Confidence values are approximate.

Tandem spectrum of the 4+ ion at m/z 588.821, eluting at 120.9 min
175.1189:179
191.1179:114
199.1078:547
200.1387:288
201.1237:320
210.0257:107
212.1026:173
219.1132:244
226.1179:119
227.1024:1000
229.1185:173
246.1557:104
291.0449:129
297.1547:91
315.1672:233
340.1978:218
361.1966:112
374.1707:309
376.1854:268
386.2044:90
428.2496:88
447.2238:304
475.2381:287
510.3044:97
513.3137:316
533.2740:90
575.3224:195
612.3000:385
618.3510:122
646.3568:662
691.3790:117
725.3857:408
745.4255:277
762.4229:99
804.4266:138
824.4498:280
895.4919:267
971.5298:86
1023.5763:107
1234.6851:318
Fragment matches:
- y1+ +R, 175.1189
- y2+ +W, 361.1966
- y3+ +N, 475.2381
- y4+ +H, 612.3000
- y5+ +L, 725.3857
- y6+ +V, 824.4498
- y7+ +A, 895.4919
- y8+ +K, 1023.5763
- y10+ +PN, 1234.6851
- y11++ +F, 691.3790
- y13++ +PE, 804.4266
- b2+ +AK, 200.1387
- b3+ +D, 315.1672
- b4+ +I, 428.2496
- b5+ +F, 575.3224
- b6+ +A, 646.3568
- b7+ +V, 745.4255
- b9+ +PE, 971.5298
- b3-H2O+, 297.1547
- FA-CO internal, 191.1179
- PE-CO internal, 199.1078
- DI-CO internal, 201.1237
- PN internal, 212.1026
- FA internal, 219.1132
- PE internal, 227.1024
- DI internal, 229.1185
- PNK internal, 340.1978
- PEF internal, 374.1707
- DIF internal, 376.1854
- DIFA internal, 447.2238
- PNKAV internal, 510.3044
Assignment: AKDIFAVPEFPNKAVLHNWR
Certainty: 0.99
Modifications: none
Elemental formula: C111H166N30O27
Calculated monoisotopic mass: 2351.2539 Da
Protein: Ribosomal protein L11, putative (LtaPh_2722900, A0A640KJI4)
Residues: 35-54
Protein's organism: Leishmania tarentolae
Observed mass: 2351.255 Da
Residues whose order the peaks leave open: A1-K2, P8-E9, P11-N12

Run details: The study's record names Leishmania tarentolae and Trypanosoma cruzi cruzi. Proteolysis: trypsin. MS2 spectra: HCD, acquired on Q Exactive.